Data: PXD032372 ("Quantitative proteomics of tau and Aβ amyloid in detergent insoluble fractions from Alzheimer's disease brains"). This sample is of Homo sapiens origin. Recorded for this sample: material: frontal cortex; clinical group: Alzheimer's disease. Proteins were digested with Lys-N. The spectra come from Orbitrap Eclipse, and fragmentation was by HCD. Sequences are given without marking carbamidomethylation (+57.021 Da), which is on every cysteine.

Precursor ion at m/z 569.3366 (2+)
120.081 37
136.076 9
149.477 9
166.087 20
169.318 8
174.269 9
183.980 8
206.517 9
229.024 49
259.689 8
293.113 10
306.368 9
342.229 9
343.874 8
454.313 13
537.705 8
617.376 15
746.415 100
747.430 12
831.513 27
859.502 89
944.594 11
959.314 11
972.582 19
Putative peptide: RIAIYELLF
Confidence in the match: 98%
Competing matches: none close
PTMs: none; Theoretical neutral mass: 1136.6594 Da; Share of listed intensity explained: 64%; Protein match: Small ribosomal subunit protein eS10 (RPS10, P46783); Organism: Homo sapiens; Observed mass: 1136.659 Da; Order taken from the database: R1-I4
Fragment ions: b6 746.415, b7 859.502, Imm-F 120.081, y1 166.087, b8 972.582, b5 617.376, b4 454.313, a8 944.594, int. YE 293.113, Imm-Y 136.076